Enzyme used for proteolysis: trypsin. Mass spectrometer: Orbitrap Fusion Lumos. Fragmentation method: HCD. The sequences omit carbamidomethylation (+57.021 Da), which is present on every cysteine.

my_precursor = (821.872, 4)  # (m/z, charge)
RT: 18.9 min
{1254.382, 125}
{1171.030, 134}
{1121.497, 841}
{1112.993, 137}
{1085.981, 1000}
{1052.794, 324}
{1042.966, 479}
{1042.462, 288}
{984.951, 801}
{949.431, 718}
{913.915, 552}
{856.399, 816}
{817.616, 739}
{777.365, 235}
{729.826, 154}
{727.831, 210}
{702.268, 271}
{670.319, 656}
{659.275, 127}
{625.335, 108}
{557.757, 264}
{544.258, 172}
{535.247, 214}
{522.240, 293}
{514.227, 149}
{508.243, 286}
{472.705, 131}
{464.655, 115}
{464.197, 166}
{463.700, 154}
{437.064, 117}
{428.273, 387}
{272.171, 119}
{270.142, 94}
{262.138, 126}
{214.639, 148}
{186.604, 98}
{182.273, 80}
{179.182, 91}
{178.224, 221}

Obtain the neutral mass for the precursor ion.
3283.459 Da = 4 × (m/z − 1.00728).

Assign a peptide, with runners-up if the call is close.
KNNDDDKNVASDAADSAVDEQNGPAAEDRPR 99%

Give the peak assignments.
* 214.639 = y3++
* 272.171 = y2
* 428.273 = y3
* 463.700 = b8-H2O++
* 464.197 = b8-NH3++
* 472.705 = b8++
* 522.240 = b9++
* 557.757 = b10++
* 670.319 = y12++
* 702.268 = b6
* 727.831 = y13++
* 729.826 = b14++
* 777.365 = y14++
* 817.616 = p-NH3++++
* 856.399 = y16++
* 913.915 = y17++
* 949.431 = y18++
* 984.951 = y19++
* 1042.462 = y20++
* 1042.966 = y20++ M+1
* 1052.794 = y30+++
* 1085.981 = y21++
* 1112.993 = y22-NH3++
* 1121.497 = y22++
* 1171.030 = y23++

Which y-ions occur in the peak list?
y2, y3, y12, y13, y14, y16, y17, y18, y19, y20, y21, y22, y23 and y30.

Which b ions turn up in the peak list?
b6, b8, b9, b10 and b14.

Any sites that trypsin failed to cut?
The number of missed sites is 2: after K1 and K7.

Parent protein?
Conserved transmembrane protein (MSMEI_4172, I7GD66), residues 63 to 93; number of other genes with the same peptide: 1.